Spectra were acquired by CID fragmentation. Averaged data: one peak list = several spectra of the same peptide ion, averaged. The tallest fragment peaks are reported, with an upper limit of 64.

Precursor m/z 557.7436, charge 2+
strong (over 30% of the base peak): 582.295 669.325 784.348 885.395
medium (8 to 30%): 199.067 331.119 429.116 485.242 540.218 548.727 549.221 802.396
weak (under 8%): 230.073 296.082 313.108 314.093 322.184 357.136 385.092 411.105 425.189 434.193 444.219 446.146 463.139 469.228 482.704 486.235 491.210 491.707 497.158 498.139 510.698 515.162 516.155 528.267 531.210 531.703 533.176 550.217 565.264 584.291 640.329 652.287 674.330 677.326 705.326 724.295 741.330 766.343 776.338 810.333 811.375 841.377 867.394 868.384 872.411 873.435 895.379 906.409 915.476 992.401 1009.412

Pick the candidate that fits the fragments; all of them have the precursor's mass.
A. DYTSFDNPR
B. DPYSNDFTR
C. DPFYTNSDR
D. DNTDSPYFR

DNTDSPYFR (D).

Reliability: 99%
Annotation:
669.325: y5+
582.295: y4+
784.348: y6+
885.395: y7+
485.242: y3+
549.221: parent-NH3++
548.727: parent-H2O++
429.116: b4-NH3+
331.119: b3+
565.264: y4-NH3+
491.707: y8-NH3++
434.193: y7-H2O++
322.184: y2+
313.108: b3-H2O+
766.343: y6-H2O+
230.073: b2+
867.394: y7-H2O+
868.384: y7-H2O+ isotope
314.093: b3-NH3+
516.155: b5-NH3+
446.146: b4+
491.210: y8-H2O++
533.176: b5+
515.162: b5-H2O+